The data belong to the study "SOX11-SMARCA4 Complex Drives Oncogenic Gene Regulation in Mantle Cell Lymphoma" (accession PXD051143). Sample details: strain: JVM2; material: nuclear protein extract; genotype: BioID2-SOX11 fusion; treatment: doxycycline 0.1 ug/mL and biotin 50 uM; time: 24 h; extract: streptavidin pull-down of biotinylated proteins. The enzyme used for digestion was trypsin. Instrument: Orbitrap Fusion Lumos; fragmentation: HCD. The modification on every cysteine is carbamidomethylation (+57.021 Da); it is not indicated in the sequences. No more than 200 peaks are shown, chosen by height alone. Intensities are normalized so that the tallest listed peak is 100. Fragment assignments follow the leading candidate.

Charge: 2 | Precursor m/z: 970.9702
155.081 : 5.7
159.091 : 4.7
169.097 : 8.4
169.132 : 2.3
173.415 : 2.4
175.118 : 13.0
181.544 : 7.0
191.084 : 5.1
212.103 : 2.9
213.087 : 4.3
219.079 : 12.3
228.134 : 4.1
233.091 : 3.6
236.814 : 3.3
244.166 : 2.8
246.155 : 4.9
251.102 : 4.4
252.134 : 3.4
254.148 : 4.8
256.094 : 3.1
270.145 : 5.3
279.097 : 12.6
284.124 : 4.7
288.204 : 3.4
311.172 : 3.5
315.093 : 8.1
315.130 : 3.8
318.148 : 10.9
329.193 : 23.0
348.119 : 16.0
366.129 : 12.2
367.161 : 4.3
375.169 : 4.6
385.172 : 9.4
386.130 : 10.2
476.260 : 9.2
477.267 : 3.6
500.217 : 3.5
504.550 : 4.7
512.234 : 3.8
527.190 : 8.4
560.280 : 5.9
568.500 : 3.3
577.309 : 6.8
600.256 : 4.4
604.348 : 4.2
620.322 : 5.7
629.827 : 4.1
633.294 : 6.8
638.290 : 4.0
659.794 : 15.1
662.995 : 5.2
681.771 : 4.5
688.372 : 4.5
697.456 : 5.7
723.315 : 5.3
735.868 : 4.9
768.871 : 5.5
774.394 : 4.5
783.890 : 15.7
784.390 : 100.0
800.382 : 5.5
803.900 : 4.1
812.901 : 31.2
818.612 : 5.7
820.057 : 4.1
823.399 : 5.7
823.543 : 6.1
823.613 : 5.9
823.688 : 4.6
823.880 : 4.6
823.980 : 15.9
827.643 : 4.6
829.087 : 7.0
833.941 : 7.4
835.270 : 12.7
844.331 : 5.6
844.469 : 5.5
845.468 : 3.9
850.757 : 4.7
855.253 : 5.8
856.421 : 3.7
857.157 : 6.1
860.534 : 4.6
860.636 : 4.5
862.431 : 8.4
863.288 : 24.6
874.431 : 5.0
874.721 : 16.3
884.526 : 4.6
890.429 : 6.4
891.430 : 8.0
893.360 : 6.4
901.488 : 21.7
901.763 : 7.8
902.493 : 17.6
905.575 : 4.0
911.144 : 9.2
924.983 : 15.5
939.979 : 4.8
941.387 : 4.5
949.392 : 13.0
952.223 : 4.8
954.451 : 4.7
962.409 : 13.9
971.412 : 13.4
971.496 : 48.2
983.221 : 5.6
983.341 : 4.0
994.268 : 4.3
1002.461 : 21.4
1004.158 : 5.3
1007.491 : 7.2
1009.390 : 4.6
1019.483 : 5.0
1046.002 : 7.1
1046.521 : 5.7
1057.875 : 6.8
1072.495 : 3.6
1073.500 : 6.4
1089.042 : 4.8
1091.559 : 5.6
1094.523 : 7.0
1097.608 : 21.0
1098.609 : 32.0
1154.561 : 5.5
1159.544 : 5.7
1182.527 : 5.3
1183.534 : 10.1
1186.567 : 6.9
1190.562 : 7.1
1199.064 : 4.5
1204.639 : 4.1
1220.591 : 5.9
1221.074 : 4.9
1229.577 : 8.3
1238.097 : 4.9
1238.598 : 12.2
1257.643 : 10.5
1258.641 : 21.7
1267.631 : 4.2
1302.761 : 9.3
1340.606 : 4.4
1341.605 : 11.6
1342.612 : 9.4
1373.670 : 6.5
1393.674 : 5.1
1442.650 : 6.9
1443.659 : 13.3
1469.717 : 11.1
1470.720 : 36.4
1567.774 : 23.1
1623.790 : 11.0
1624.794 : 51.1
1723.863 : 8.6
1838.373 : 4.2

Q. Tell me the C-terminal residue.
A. Arginine, R.

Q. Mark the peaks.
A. [(175.118, "y1+"), (329.193, "y3+"), (476.260, "y4+"), (577.309, "y5+"), (844.469, "y8+"), (901.488, "y9+"), (1097.608, "y11+"), (1257.643, "y12+"), (1469.717, "y14+"), (783.890, "y15++"), (1623.790, "y16+"), (219.079, "b2+"), (318.148, "b3+"), (375.169, "b4+"), (844.331, "b8+"), (941.387, "b9+"), (560.280, "y5-NH3+"), (620.322, "y12-H2O++"), (155.081, "b2-CH4SO+"), (254.148, "b3-CH4SO+"), (311.172, "b4-CH4SO+"), (191.084, "a2+"), (477.267, "y4+ isotope"), (845.468, "y8+ isotope"), (902.493, "y9+ isotope")]

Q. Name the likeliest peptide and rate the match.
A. M[Oxidation]AVGPPDCPVGGPLTFPGR
Reliability: very high

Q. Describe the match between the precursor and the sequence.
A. The mass error is -1.3 ppm, as the calculated m/z is 970.9715.

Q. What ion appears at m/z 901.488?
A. Assignment for m/z 901.488: y9+, i.e. the last 9 residues (GGPLTFPGR), charge 1+.

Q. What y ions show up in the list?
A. y1, y3, y4, y5, y8, y9, y11, y12, y14, y15 and y16.

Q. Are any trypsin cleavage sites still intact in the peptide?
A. It has none.